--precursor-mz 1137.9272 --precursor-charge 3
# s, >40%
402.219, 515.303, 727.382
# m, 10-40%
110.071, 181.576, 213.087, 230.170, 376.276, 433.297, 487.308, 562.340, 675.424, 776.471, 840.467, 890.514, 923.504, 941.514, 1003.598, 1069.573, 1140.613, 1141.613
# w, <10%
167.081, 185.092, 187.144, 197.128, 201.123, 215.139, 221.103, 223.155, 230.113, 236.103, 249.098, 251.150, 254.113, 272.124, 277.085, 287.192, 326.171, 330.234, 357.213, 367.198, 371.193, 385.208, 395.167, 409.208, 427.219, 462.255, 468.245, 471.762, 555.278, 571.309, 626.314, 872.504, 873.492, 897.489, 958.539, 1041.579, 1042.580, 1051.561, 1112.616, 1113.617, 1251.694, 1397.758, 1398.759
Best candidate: (tmt)-GDIPDLTQAPSSLM(ox)ETLEQHLNTLEGK(tmt) - secure
Modifications: a TMT 6/10/11-plex tag on the N-terminus, oxidation on M14 and a TMT 6/10/11-plex tag on K27; Elemental formula: C141[13C]8H245N35[15N]2O51S; Error: -1.4 ppm; Explained intensity: 90%; Bond coverage: 16 of 26; Protein match: Clathrin coat assembly protein AP180 (Snap91, Q61548); Location: 262-288; Organism: Mus musculus; Residues the ladder does not order: P4-D5, P10-L17, E18-H20
Marked peaks: Imm-H = 110.07; int. PS-H2O = 167.08; int. PS = 185.09; int. LT-CO = 187.14; int. LT-H2O = 197.13; int. SL = 201.12; int. PD = 213.09; int. LT = 215.14; int. HL-CO = 223.16; int. TQ = 230.11; intact tag = 230.17; int. HL = 251.15; int. PSS-H2O = 254.11; int. PSS = 272.12; int. M(ox)E = 277.09; b1 = 287.19; int. DIP = 326.17; int. LEQ = 371.19; y1 = 376.28; int. PSSL = 385.21; int. EQH = 395.17; b2 = 402.22; int. PDLT = 427.22; y2 = 433.30; a3 = 487.31; b3 = 515.30; int. PDLTQ = 555.28; y3 = 562.34; int. PDLTQA = 626.31; y4 = 675.42; b5 = 727.38; y5 = 776.47; b6 = 840.47; y6-H2O = 872.50; y6-NH3 = 873.49; y6 = 890.51; b7-H2O = 923.50; b7 = 941.51; y7 = 1003.60; a8 = 1041.58; a8+i = 1042.58; b8-H2O = 1051.56; b8 = 1069.57; a9 = 1112.62; a9+i = 1113.62; b9 = 1140.61; b9+i = 1141.61; y9-NH3 = 1251.69; y10 = 1397.76; y10+i = 1398.76

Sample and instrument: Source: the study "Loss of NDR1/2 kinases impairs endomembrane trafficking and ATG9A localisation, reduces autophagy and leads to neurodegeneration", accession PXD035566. Taxon: Mus musculus. Sample details: strain: C57BL/6J background; material: hippocampus; time: postnatal day 20; extract: total proteome (phospho-enrichment flow-through), high-pH reversed-phase fraction; tmt mix: 5 control and 5 Ndr1/2 double knockout hippocampi; fraction: high-pH fraction 4. Enzyme used for proteolysis: trypsin. Instrument = Orbitrap Eclipse; fragmentation = HCD.